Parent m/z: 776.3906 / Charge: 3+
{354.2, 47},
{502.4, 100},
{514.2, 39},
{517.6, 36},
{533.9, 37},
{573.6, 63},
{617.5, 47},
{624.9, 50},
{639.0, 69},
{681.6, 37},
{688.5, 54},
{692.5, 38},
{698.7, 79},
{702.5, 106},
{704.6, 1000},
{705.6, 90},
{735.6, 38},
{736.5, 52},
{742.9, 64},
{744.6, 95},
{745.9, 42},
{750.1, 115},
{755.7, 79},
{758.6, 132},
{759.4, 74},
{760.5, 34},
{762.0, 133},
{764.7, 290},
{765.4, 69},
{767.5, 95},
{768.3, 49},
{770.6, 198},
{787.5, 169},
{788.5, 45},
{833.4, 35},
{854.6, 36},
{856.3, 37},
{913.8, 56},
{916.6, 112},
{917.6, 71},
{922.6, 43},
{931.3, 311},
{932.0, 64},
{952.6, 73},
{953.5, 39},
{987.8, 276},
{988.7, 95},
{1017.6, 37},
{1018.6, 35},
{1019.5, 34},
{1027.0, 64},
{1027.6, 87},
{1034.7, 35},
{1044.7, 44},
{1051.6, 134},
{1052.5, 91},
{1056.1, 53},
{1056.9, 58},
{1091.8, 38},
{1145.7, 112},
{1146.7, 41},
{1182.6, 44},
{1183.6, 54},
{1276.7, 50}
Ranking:
  TDHLNEELVMTQEGLDNLKK, 99%
Modifications: none | Molecular formula: C98H163N27O36S | Theoretical neutral mass: 2326.1475 Da | Error: +1.1 ppm | Intensity explained: 54% | Bond coverage: 11 of 19 | Species: Eubacterium limosum | Precursor neutral mass: 2326.150 Da
Fragment annotation: 502.4 (y4), 617.5 (y5), 787.5 (y7), 916.6 (y8), 1044.7 (y9), 1145.7 (y10), 573.6 (y10 2+), 1276.7 (y11), 639.0 (y11 2+), 688.5 (y12 2+), 931.3 (y16 2+), 987.8 (y17 2+), 1056.1 (y18 2+), 704.6 (y18 3+), 354.2 (b3), 952.6 (b8), 1051.6 (b9), 1182.6 (b10), 762.0 (b13-H2O 2+), 788.5 (y7 isotope), 917.6 (y8 isotope), 953.5 (b8 isotope), 1052.5 (b9 isotope), 1146.7 (y10 isotope)

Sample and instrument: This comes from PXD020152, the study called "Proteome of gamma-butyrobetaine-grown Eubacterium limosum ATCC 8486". The sample comes from Eubacterium limosum. Conditions of this sample: strain: ATCC 8486; genome: CP019962.1; material: cells; treatment: gamma-butyrobetaine as growth substrate; dose: 50 mM; medium: defined anaerobic low salt medium. Digestion of the proteins employed trypsin. Mass spectrometer: Orbitrap Fusion. Fragment m/z values are accurate only to about 0.5.